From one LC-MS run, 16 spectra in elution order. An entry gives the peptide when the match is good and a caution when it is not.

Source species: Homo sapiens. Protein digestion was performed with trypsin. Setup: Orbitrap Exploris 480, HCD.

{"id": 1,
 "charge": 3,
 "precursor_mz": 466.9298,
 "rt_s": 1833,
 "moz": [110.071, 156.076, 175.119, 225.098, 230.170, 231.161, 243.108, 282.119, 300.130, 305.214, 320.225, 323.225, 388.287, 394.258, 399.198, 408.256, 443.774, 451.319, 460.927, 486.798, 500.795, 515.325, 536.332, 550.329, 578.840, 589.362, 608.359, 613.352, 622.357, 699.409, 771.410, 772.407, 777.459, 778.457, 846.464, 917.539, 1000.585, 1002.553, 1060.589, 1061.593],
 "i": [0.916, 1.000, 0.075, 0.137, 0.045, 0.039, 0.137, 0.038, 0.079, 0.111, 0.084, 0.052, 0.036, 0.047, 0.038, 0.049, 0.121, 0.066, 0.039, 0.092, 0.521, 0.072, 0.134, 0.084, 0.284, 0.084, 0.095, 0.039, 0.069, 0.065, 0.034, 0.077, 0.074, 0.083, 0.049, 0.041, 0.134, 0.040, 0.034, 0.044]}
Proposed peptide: (tmtpro)-RAPSVANVGSH
Confidence in the match: near certain, 99%
Lower-ranked matches: none in contention
Backbone bonds with an ion: 7 of 10; Precursor neutral mass: 1397.768 Da
Assigned peaks: 156.076 y1, 110.071 immonium H, 500.795 b7++, 578.840 b9++, 243.108 y2, 225.098 y2-H2O, 1000.585 b7, 443.774 b6++, 305.214 whole tag, 550.329 b8++, 300.130 y3, 515.325 b2-NH3, 622.357 b10++, 699.409 b4-NH3, 408.256 b5++, 613.352 b10-H2O++, 460.927 parent-H2O+++, 231.161 b1++, 282.119 y3-H2O, 399.198 y4

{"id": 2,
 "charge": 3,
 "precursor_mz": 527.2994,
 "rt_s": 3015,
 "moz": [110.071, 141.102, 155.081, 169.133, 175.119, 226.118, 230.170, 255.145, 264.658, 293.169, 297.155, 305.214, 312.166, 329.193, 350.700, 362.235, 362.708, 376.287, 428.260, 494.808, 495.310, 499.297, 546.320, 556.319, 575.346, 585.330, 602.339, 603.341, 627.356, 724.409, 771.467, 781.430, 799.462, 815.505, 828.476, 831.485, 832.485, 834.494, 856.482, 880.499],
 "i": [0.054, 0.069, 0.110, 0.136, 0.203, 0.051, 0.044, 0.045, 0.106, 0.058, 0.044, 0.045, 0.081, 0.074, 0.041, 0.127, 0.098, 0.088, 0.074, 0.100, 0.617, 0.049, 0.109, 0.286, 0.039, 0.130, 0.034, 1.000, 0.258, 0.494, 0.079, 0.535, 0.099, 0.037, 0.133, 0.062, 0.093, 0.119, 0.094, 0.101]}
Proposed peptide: (tmtpro)-GPSGPVGPAGAVGPR
Confidence in the match: near certain, 99%
Lower-ranked matches: none in contention
Backbone bonds with an ion: 12 of 14; Precursor neutral mass: 1578.876 Da
Assigned peaks: 603.341 b4, 781.430 y9, 724.409 y8, 556.319 y6, 627.356 y7, 175.119 y1, 585.330 b4-H2O, 362.235 b1, 155.081 internal-GP, 546.320 b3, 880.499 y10, 799.462 b6, 362.708 y8++, 856.482 b7, 312.166 y3-NH3, 771.467 a6, 428.260 y4, 329.193 y3, 226.118 internal-GPA, 499.297 y5, 305.214 whole tag, 255.145 y2-NH3, 297.155 internal-PAGA, 575.346 a4

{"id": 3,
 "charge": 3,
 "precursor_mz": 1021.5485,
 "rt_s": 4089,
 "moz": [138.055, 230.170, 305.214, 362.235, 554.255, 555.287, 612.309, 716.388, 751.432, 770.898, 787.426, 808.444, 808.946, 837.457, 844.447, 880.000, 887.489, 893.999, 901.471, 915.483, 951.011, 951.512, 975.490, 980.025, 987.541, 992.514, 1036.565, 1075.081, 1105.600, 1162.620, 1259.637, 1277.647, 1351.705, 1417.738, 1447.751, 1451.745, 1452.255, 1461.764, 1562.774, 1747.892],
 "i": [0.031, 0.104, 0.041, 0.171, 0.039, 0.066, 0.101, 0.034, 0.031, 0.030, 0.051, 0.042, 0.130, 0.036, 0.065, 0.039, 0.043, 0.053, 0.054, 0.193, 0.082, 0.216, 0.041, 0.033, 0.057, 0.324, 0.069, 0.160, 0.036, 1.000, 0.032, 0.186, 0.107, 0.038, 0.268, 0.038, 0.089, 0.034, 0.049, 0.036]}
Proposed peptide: (tmtpro)-GPP(ox)GSAGAPGK(tmtpro)DGLNGLP(ox)GPIGP(ox)P(ox)GPR
Confidence in the match: long shot, 30%
Lower-ranked matches: (tmtpro)-GPP(ox)GSAGAPGK(tmtpro)DGLNGLP(ox)GPIGPP(ox)GP(ox)R (long shot, 30%); something else (toss-up, 40%)
Precursor neutral mass: 3061.624 Da
Assigned peaks (first sequence): 1162.620 y12, 992.514 y10, 915.483 b8, 362.235 b1, 808.946 b12++, 612.309 y6, 555.287 y5, 844.447 b7, 893.999 b14++, 787.426 b6, 887.489 a8, 975.490 y10-NH3, 305.214 whole tag, 837.457 b13++, 1105.600 y11, 716.388 b5, 1259.637 y13-NH3, 751.432 b11++

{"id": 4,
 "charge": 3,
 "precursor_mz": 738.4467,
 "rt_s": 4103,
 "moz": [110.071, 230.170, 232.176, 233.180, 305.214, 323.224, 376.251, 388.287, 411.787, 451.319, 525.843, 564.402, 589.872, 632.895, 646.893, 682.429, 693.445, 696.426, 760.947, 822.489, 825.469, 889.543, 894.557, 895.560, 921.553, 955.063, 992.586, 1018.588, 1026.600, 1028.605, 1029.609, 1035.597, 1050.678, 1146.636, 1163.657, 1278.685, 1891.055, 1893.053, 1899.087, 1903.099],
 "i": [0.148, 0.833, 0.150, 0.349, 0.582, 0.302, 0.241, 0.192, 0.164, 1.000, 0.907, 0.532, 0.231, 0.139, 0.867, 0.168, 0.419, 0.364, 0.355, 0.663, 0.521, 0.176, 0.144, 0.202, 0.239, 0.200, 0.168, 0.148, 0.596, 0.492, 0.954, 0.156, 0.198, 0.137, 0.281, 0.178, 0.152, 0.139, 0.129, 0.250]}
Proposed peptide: unassigned
Precursor neutral mass: 2212.318 Da

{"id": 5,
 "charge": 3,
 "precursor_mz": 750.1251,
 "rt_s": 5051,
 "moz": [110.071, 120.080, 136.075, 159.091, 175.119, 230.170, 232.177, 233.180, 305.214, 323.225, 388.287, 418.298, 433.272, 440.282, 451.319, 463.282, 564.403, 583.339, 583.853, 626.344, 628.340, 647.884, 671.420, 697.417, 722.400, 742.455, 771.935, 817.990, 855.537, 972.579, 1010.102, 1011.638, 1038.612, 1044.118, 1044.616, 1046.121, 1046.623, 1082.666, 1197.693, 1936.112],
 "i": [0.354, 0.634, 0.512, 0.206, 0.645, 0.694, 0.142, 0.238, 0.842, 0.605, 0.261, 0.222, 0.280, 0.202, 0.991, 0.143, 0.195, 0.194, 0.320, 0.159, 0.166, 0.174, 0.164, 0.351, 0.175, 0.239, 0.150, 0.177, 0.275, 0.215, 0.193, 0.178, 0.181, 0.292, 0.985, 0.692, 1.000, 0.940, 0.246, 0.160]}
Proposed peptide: unassigned
Precursor neutral mass: 2247.353 Da

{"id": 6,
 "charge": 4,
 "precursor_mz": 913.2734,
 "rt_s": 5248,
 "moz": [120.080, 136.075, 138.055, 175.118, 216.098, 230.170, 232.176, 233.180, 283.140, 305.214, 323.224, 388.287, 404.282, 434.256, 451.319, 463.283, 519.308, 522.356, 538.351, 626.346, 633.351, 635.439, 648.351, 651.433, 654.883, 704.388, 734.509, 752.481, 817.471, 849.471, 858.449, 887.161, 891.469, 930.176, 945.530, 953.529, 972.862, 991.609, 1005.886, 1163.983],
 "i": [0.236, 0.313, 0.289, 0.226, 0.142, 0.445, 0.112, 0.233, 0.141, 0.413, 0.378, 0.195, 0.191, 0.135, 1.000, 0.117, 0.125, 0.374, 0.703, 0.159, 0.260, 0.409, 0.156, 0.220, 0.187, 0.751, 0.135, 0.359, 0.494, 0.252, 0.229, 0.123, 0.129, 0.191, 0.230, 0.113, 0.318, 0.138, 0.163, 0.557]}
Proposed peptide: (tmtpro)-EVDLK(tmtpro)DYE(me)DQQK(tmtpro)QLEQVIAK(tmtpro)
Confidence in the match: long shot, 30%
Lower-ranked matches: (tmtpro)-EVDLK(tmtpro)DYED(me)QQK(tmtpro)QLEQVIAK(tmtpro) (long shot, 25%); (tmtpro)-EVDLK(tmtpro)DYEDQQK(tmtpro)QLE(me)QVIAK(tmtpro) (long shot, 10%); something else (long shot, 35%)
Precursor neutral mass: 3649.064 Da
Assigned peaks (first sequence): 451.319 y1, 305.214 whole tag, 635.439 y3, 522.356 y2, 972.862 b16+++, 136.075 immonium Y, 849.471 b13+++, 930.176 b15+++, 654.883 b6++, 1005.886 b17+++, 648.351 b3, 991.609 y6, 734.509 y4, 434.256 b1, 887.161 b14+++

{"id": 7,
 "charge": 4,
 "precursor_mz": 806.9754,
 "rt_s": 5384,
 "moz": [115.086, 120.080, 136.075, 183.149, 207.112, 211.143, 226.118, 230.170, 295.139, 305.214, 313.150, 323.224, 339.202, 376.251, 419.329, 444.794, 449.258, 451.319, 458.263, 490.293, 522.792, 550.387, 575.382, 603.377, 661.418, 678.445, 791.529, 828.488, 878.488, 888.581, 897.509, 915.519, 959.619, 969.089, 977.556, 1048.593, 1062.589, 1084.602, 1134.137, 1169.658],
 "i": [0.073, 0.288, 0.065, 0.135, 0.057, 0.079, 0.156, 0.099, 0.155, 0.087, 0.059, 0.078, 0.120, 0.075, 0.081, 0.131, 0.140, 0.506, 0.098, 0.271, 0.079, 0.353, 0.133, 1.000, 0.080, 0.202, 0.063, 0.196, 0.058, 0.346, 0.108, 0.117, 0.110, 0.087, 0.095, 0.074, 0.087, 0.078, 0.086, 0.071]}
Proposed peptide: not identified
Precursor neutral mass: 3223.872 Da

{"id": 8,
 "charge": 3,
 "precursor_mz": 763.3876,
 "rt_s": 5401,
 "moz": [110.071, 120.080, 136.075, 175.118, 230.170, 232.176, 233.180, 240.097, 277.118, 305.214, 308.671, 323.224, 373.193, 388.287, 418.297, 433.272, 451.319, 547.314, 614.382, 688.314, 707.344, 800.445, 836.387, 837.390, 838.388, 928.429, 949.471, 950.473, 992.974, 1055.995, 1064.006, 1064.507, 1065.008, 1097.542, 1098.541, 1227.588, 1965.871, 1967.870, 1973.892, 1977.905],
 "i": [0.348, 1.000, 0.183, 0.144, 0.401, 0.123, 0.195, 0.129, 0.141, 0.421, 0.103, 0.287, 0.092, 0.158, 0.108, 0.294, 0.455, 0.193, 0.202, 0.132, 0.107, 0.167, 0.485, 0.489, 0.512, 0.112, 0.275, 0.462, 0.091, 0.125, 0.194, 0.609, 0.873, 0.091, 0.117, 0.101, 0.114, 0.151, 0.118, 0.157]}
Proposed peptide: (tmtpro)-QNC(cam)ELFEQLGEYK(tmtpro) with a sodium ion in place of a proton (+21.982 Da); the site is not settled
Confidence in the match: very likely, 90%
Lower-ranked matches: none in contention
Precursor neutral mass: 2287.141 Da
Assigned peaks: 120.080 immonium F, 838.388 b4 13C2, 837.390 b4 13C, 836.387 b4, 451.319 y1, 305.214 whole tag, 433.272 b1, 949.471 b5, 614.382 y2, 547.314 b2, 136.075 immonium Y, 800.445 y4, 707.344 b3

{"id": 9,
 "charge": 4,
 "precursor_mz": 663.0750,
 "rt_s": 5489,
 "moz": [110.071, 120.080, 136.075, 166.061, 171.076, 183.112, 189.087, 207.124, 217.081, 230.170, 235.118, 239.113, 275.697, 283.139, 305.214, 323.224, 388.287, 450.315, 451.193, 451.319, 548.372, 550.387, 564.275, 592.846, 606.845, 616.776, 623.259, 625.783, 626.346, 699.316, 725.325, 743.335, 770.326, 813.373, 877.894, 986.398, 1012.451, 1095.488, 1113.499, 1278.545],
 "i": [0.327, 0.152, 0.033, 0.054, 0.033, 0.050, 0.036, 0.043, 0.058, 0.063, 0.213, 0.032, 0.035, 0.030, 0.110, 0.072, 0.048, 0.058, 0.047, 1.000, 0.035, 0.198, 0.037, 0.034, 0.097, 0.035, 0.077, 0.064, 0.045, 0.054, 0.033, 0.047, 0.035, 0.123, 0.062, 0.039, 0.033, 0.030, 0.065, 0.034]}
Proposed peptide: TDPHLC(cam)DFLETHFLDEEVK(tmtpro)
Confidence in the match: very likely, 90%
Lower-ranked matches: none in contention
Backbone bonds with an ion: 6 of 18; Precursor neutral mass: 2648.271 Da
Assigned peaks: 451.319 y1, 110.071 immonium H, 235.118 internal-PH, 550.387 y2, 120.080 immonium F, 305.214 whole tag, 623.259 internal-PHLC(cam)D, 217.081 b2, 451.193 b4, 207.124 internal-PH-CO, 986.398 b8, 564.275 b5, 189.087 a2, 275.697 y2++, 770.326 internal-PHLC(cam)DF, 239.113 internal-TH

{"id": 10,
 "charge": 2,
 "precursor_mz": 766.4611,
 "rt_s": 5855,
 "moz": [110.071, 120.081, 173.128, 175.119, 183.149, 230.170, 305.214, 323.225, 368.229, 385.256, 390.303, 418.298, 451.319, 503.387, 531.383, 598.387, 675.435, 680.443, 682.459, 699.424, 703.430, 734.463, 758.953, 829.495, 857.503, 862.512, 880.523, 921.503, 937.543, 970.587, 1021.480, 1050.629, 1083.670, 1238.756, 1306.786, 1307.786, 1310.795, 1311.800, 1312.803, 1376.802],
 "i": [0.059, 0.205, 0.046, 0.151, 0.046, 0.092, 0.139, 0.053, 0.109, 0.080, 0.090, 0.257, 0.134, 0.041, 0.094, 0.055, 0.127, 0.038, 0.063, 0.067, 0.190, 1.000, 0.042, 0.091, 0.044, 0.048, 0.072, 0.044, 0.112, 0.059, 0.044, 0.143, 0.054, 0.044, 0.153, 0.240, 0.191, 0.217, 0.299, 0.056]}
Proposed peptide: (tmtpro)-LIGN(deam)M(ox)ALLPIR
Confidence in the match: near certain, 98%
Lower-ranked matches: none in contention
Backbone bonds with an ion: 7 of 10; Precursor neutral mass: 1530.908 Da
Assigned peaks: 734.463 parent-CH4SO++, 418.298 b1, 703.430 b4, 175.119 y1, 1050.629 y10-CH4SO, 305.214 whole tag, 675.435 a4, 937.543 y9-CH4SO, 368.229 y3-NH3, 531.383 b2, 829.495 y7, 390.303 a1, 385.256 y3, 880.523 y8-CH4SO, 682.459 y6, 970.587 b7-CH4SO, 1083.670 b8-CH4SO, 921.503 b6, 857.503 b6-CH4SO, 503.387 a2

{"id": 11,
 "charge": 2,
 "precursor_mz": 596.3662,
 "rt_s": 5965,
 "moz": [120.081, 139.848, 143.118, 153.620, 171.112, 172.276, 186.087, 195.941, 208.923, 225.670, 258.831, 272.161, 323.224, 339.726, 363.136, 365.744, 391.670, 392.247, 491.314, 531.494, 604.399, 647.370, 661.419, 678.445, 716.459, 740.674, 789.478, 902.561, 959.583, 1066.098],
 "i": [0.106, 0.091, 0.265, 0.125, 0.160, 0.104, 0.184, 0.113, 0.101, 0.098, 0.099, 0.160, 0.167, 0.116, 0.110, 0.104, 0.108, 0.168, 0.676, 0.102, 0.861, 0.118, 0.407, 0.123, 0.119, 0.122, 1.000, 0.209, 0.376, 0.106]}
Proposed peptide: (tmtpro)-SVLGQLGIT
Confidence in the match: near certain, 99%
Lower-ranked matches: none in contention
Backbone bonds with an ion: 7 of 8; Precursor neutral mass: 1190.718 Da
Assigned peaks: 789.478 b5, 604.399 b3, 491.314 b2, 661.419 b4, 959.583 b7, 143.118 internal-LG-CO, 902.561 b6, 186.087 internal-GQ, 392.247 b1, 171.112 internal-LG, 272.161 y3-H2O

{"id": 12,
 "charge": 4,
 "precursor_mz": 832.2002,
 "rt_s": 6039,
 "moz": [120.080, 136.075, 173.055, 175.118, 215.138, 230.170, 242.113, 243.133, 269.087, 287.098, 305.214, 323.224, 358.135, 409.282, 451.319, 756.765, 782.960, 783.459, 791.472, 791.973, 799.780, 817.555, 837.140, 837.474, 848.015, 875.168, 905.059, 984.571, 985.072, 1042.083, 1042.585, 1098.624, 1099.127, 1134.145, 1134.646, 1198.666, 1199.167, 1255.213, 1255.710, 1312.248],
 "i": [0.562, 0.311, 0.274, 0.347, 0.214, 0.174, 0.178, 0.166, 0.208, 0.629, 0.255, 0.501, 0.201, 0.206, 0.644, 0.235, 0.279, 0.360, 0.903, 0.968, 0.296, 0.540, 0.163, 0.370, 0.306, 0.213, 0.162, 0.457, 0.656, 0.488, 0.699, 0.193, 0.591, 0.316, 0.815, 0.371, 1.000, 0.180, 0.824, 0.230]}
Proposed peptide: DGNASGTTLLEALDC(cam)ILPPTRPTDK(tmtpro)PLR
Confidence in the match: very likely, 90%
Lower-ranked matches: none in contention
Backbone bonds with an ion: 13 of 27; Precursor neutral mass: 3324.772 Da
Assigned peaks: 1199.167 y18++ 13C, 791.973 y11++ 13C, 791.472 y11++, 1134.646 y17++ 13C, 1042.585 y15++ 13C, 985.072 y14++ 13C, 287.098 b3, 817.555 y4, 1042.083 y15++, 984.571 y14++, 1198.666 y18++, 837.474 y19+++ 13C, 783.459 y11-NH3++ 13C, 175.118 y1, 1134.145 y17++, 848.015 y12++, 782.960 y11-NH3++, 173.055 b2, 305.214 whole tag, 269.087 b3-H2O, 409.282 y4++, 358.135 b4, 1098.624 y16++, 1255.213 y19++, 837.140 y19+++

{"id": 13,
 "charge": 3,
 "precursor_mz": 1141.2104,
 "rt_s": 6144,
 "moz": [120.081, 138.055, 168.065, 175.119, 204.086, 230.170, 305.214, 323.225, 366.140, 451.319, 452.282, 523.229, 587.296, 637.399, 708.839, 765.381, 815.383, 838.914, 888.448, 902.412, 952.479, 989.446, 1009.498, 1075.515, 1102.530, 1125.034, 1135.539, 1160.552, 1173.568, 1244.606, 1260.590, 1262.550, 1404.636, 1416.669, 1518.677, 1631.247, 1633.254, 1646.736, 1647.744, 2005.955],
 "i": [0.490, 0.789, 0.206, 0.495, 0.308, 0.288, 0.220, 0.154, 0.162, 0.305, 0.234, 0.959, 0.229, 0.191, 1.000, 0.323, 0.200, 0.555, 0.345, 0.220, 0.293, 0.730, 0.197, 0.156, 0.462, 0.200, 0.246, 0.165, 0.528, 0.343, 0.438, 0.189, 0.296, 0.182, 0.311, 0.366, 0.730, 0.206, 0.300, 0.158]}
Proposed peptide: (tmtpro)-FSTFDRDQDLFVQNC(cam)AALSSGAFW(diox)FR
Confidence in the match: very likely, 85%
Lower-ranked matches: something else (long shot, 15%)
Backbone bonds with an ion: 15 of 25; Precursor neutral mass: 3420.609 Da
Assigned peaks: 708.839 b9++, 523.229 y3-NH3, 989.446 y8, 838.914 b11++, 175.119 y1, 120.081 immonium F, 1102.530 y9, 888.448 b12++, 1244.606 y11, 765.381 b10++, 1518.677 y13, 1647.744 y14 13C, 1404.636 y12, 952.479 b13++, 1135.539 parent-NH3+++, 452.282 b1, 587.296 b7++, 902.412 y7, 305.214 whole tag, 1646.736 y14, 815.383 y6, 1125.034 b16++, 1009.498 b14++, 1416.669 b9, 1160.552 b17++, 2005.955 y17

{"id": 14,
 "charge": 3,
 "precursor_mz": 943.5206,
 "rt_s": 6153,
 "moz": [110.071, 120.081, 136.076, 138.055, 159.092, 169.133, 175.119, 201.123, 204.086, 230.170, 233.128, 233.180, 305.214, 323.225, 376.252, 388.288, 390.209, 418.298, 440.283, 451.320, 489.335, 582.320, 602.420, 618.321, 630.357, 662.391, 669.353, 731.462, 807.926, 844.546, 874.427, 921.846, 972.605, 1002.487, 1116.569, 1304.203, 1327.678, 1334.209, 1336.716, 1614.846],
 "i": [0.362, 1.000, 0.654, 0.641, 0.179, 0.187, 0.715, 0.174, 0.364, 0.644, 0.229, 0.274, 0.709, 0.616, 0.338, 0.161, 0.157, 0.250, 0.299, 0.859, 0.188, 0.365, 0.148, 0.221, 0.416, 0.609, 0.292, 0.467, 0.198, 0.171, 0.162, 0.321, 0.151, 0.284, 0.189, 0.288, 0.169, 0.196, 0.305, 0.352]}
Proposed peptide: (tmtpro)-AK(tmtpro)SLEADLM(ox)QLQEDLAAAER at M+2
Confidence in the match: likely, 75%
Lower-ranked matches: something else (long shot, 25%)
Precursor neutral mass: 2827.540 Da (M+2 peak)
Assigned peaks: 175.119 y1, 305.214 whole tag, 662.391 b7++, 630.357 y6, 376.252 b1, 1002.487 y9, 874.427 y8

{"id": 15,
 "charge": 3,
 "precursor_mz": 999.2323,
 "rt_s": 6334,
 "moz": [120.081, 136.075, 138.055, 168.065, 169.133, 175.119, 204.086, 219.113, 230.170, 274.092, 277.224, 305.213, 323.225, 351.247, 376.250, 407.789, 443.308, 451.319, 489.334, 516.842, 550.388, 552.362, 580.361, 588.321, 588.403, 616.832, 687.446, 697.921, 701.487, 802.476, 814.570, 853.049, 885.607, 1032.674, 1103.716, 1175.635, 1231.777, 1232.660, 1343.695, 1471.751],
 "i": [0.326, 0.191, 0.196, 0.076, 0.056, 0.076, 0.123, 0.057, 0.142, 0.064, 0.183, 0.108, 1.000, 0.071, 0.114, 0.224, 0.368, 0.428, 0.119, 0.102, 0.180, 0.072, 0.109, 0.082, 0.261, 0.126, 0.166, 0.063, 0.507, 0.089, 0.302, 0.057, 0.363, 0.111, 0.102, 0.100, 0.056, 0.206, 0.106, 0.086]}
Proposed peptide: (tmtpro)-ALVILAK(tmtpro)GAEEMETVIPVDVMR at M+3
Confidence in the match: likely, 75%
Lower-ranked matches: something else (long shot, 25%)
Precursor neutral mass: 2994.675 Da (M+3 peak)
Assigned peaks: 701.487 b4, 885.607 b6, 814.570 b5, 588.403 b3, 489.334 b2, 376.250 b1, 305.213 whole tag, 175.119 y1

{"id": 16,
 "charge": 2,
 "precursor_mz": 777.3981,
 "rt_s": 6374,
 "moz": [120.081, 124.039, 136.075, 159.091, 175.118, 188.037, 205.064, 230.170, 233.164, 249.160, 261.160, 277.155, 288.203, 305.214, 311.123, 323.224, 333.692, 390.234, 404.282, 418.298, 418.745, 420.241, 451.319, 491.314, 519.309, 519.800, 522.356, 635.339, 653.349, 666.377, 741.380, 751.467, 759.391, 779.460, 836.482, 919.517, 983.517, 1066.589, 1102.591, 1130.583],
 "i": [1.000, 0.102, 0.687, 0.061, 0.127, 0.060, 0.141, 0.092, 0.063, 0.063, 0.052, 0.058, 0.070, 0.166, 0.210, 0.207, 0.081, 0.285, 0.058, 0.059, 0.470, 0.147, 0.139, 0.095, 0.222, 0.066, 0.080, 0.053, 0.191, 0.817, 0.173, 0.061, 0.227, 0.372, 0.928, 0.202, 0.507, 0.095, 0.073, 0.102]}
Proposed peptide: (tmtpro)-DVFLGM(ox)FLYE
Confidence in the match: near certain, 99%
Lower-ranked matches: none in contention
Backbone bonds with an ion: 8 of 9; Precursor neutral mass: 1552.782 Da
Assigned peaks: 120.081 immonium F, 836.482 b5, 666.377 b3, 136.075 immonium Y, 983.517 b6, 779.460 b4, 519.309 b2, 311.123 y2, 919.517 b6-CH4SO, 305.214 whole tag, 420.241 b1, 205.064 internal-GM(ox), 1130.583 b7, 1066.589 b7-CH4SO, 491.314 a2, 1102.591 a7, 249.160 internal-LY-CO, 233.164 internal-FL-CO, 751.467 a4, 277.155 internal-LY, 261.160 internal-FL